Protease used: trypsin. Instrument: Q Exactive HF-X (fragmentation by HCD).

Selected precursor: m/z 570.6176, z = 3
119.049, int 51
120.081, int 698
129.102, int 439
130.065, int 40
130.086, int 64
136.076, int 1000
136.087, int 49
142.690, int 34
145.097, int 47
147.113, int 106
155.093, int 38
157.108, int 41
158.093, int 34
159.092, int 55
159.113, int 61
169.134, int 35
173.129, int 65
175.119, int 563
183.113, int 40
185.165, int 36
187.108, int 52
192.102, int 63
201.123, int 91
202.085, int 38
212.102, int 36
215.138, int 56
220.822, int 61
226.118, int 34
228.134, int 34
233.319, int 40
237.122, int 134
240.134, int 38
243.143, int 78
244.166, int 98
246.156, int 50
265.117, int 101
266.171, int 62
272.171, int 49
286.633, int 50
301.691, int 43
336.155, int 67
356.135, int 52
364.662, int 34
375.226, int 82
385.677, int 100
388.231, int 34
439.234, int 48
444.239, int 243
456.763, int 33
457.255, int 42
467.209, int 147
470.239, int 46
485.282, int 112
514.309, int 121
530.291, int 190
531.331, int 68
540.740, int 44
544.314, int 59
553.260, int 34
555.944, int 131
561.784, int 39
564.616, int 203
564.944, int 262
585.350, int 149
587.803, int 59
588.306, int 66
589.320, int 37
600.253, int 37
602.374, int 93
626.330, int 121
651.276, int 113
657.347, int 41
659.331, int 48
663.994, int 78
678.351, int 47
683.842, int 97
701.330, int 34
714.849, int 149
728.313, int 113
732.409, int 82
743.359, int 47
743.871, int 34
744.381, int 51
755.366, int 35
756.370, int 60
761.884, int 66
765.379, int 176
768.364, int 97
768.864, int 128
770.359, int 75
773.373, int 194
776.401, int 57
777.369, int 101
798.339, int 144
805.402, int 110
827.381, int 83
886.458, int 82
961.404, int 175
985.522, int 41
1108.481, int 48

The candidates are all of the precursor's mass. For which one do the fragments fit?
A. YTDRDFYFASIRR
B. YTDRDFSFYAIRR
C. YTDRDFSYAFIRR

A: YTDRDFYFASIRR. Matched b and y ion counts: 15 for A, 8 for B and 8 for C.

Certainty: 99%
Annotation:
- 136.076: immonium Y
- 120.081: immonium F
- 175.119: y1+
- 564.944: prec-NH3+++
- 444.239: y10+++
- 564.616: prec-H2O+++
- 530.291: y8++
- 765.379: y12-NH3++
- 961.404: b7+
- 585.350: y5-NH3+
- 714.849: y11-NH3++
- 798.339: b6+
- 237.122: a2+
- 768.864: b12++ 13C
- 514.309: y4-NH3+
- 651.276: b5+
- 265.117: b2+
- 768.364: b12++
- 602.374: y5+
- 201.123: SI internal
- 375.226: y6++
- 732.409: y6-NH3+
- 531.331: y4+
- 588.306: y9++ 13C
- 173.129: SI-CO internal
- 266.171: y4++
- 587.803: y9++
- 1108.481: b8+
- 301.691: y5++
- 657.347: y10-NH3++
- 157.108: y1-H2O+
- 183.113: SI-H2O internal
- 158.093: y1-NH3+
- 456.763: y7++